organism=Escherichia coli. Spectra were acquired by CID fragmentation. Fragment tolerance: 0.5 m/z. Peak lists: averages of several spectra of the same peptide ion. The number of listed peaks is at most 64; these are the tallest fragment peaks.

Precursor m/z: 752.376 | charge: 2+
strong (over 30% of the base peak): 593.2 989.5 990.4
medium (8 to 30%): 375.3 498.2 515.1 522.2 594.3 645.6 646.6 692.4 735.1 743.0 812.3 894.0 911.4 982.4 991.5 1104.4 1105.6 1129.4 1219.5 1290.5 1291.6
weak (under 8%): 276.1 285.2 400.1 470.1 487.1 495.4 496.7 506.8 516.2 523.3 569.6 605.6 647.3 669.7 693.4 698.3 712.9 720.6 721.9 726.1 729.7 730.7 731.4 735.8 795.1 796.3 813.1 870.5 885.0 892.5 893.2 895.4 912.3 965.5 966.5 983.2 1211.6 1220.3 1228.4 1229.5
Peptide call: VNADDPEAVAFVTR
Chance of being right: 0.99
Chemical formula: C65H102N18O23 | Bonds covered: 10 of 13 | Source protein: 2-oxoglutarate dehydrogenase E1 component (sucA, P0AFG3)
Fragment ions: 989.5 = y9, 593.2 = y5, 990.4 = y9 isotope, 522.2 = y4, 515.1 = b5, 911.4 = b9, 1104.4 = y10, 692.4 = y6, 594.3 = y5 isotope, 1290.5 = y12, 375.3 = y3, 1219.5 = y11, 812.3 = b8, 1129.4 = b11, 645.6 = y12^2, 982.4 = b10, 1105.6 = y10 isotope, 498.2 = b5-NH3, 1291.6 = y12 isotope, 1228.4 = b12, 912.3 = b9 isotope, 276.1 = y2, 1220.3 = y11 isotope, 523.3 = y4 isotope, 693.4 = y6 isotope, 400.1 = b4, 516.2 = b5 isotope, 892.5 = y8, 1229.5 = b12 isotope, 487.1 = a5, 285.2 = b3, 1211.6 = b12-NH3